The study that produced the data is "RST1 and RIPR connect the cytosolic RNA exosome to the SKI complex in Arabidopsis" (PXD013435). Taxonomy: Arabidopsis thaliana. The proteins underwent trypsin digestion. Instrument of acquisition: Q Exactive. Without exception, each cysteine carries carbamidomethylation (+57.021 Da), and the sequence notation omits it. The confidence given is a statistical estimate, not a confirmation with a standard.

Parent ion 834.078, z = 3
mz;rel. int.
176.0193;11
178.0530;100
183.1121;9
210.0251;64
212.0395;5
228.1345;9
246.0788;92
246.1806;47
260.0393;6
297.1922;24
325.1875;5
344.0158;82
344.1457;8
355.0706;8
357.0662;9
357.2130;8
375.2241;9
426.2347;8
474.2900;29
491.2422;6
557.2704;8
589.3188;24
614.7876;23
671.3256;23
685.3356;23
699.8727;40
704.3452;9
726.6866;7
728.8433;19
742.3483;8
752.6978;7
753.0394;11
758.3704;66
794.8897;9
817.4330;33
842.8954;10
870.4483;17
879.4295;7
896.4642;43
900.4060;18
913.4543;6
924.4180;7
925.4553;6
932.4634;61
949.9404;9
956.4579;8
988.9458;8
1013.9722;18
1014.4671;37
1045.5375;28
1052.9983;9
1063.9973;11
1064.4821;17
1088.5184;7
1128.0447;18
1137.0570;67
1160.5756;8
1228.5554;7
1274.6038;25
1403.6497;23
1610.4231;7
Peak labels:
mz,ion
246.1806,y(2)
375.2241,y(3)
474.2900,y(4)
589.3188,y(5)
704.3452,y(6)
817.4330,y(7)
932.4634,y(8)
1045.5375,y(9)
1160.5756,y(10)
1274.6038,y(11)
1403.6497,y(12)
794.8897,y(14)(2+)
988.9458,y(17)(2+)
1052.9983,y(18)(2+)
1088.5184,y(19)(2+)
1137.0570,y(20)(2+)
758.3704,y(20)(3+)
228.1345,b(3)
325.1875,b(4)
956.4579,b(18)(2+)
1013.9722,b(19)(2+)
1128.0447,b(21)(2+)
357.2130,y(3)-H2O
297.1922,a(4)
344.1457,internal-DID
426.2347,internal-PAKE
685.3356,internal-PAKEMQ
1014.4671,b(19)(2+) isotope
Matches:
#1 AGVPAKEMQGKENDIDLDDVEVK	very high
Modifications: none
Calculated mass: 2499.2163 Da
Intensity explained: 47%
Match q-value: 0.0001
Measured neutral mass: 2499.212 Da